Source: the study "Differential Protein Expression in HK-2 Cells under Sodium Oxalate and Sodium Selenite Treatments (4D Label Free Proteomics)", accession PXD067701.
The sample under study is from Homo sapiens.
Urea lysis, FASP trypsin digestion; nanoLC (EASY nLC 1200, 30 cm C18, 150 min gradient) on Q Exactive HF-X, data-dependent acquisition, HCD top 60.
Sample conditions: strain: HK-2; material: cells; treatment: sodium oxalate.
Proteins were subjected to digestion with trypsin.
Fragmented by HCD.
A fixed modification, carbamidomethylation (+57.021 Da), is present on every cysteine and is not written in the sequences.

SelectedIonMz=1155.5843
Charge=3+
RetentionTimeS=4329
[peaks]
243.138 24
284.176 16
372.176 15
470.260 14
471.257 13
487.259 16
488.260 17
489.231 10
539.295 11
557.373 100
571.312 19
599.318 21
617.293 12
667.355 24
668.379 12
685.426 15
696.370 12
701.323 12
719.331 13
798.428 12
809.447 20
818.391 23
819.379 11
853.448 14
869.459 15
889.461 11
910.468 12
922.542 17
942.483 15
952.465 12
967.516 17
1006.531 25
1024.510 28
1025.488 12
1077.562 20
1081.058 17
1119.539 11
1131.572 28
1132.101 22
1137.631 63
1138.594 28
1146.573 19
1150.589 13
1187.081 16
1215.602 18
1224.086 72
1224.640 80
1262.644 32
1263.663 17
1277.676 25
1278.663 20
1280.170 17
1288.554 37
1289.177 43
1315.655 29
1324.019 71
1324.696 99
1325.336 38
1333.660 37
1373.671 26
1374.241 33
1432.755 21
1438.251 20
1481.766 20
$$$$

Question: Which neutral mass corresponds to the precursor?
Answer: The calculation (m/z − 1.00728) × 3 returns 3463.731 Da.

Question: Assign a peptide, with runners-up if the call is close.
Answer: IESSSSQVAEGQTLDLNCLVAGQAHAQVTWHK, confident

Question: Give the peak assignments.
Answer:
m/z 1333.660: y12
m/z 1262.644: y11
m/z 1315.655: y12-H2O
m/z 1131.572: y20++
m/z 1024.510: y18++
m/z 1373.671: y25++
m/z 1006.531: y8
m/z 243.138: b2
m/z 818.391: b8
m/z 1432.755: y13
m/z 1077.562: y9
m/z 1215.602: y22-NH3++
m/z 1081.058: y19++
m/z 1187.081: y21-NH3++
m/z 284.176: y2
m/z 869.459: y7
m/z 470.260: y3
m/z 853.448: y15++
m/z 719.331: b7
m/z 798.428: y6
m/z 701.323: b7-H2O
m/z 910.468: y16++

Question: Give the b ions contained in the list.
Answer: b2, b7 and b8.